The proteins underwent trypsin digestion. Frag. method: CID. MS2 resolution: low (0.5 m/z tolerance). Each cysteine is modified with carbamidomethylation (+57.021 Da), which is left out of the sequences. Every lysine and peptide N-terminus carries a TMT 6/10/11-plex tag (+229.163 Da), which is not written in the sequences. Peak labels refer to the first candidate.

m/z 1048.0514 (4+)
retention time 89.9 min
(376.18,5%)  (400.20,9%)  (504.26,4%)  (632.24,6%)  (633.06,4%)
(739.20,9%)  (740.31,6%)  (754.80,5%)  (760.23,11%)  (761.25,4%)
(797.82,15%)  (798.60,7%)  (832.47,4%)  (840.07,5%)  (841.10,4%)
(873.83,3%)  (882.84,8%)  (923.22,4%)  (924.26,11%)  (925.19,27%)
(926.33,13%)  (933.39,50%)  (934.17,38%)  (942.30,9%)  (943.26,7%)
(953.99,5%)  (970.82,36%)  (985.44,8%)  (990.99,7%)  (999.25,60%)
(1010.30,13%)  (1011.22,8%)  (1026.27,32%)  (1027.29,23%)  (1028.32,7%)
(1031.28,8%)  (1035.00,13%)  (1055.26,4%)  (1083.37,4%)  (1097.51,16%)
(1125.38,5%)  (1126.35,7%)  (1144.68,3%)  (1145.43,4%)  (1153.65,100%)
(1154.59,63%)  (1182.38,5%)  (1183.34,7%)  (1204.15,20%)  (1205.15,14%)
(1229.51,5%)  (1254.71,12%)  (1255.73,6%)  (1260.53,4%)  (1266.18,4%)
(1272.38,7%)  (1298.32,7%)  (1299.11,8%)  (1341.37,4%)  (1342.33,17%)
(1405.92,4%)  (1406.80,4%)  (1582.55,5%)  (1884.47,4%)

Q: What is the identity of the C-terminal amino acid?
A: K (lysine).

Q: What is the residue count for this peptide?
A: The peptide is 36 residues long.

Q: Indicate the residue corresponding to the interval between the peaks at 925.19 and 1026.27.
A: The distance between the peaks is 101.08, which fits the residue mass of threonine (T), 101.05.

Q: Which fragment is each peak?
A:
376.18 y1 +K
504.26 y2 +Q
632.24 y3 +Q
760.23 y4 +Q
923.22 y5 +Y
1010.30 y6 +S
1182.38 y8 +TA
970.82 y16^2
999.25 y17^2 +G
1055.26 y18^2 +L
1153.65 y20^2 +PV
1204.15 y21^2 +T
1254.71 y22^2 +T
1341.37 y24^2 +SS
400.20 b2 +AV
739.20 b5 +PEI
925.19 b6 +W
1026.27 b7 +T
797.82 b13^2
942.30 b16^2 +STT
1097.51 b19^2 +PVL
1125.38 b20^2 +G
1031.28 b18-H2O^2
761.25 y4 13C
926.33 b6 13C
1011.22 y6 13C
1027.29 b7 13C

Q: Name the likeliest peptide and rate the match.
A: AVPEIWTPAGQQSSTTPVLGPSSTANSITASYQQQK 99%